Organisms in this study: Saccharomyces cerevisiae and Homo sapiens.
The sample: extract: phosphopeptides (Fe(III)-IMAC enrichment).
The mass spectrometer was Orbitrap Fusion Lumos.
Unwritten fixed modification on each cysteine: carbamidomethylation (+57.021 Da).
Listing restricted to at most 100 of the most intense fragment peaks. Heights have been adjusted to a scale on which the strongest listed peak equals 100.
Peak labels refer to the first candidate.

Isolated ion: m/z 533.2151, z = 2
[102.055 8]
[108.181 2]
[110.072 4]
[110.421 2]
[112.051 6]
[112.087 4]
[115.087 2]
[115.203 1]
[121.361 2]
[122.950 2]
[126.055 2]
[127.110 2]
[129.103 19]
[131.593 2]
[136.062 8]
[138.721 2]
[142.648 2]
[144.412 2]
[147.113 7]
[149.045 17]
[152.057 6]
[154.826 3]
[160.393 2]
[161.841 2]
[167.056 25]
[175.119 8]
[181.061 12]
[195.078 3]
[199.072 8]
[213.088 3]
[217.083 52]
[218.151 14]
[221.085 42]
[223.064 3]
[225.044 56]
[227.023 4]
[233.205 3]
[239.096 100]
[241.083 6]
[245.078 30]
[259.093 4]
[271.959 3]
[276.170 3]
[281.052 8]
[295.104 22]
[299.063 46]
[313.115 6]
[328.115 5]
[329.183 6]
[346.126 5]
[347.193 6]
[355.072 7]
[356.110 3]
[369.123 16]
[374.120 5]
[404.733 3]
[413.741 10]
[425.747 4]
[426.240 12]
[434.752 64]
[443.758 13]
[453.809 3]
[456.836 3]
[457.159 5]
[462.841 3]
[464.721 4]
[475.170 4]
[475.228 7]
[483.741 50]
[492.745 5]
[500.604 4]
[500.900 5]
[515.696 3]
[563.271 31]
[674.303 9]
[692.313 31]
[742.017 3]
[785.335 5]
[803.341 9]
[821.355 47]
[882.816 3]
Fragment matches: none made
Match: unknown
Neutral mass: 1064.416 Da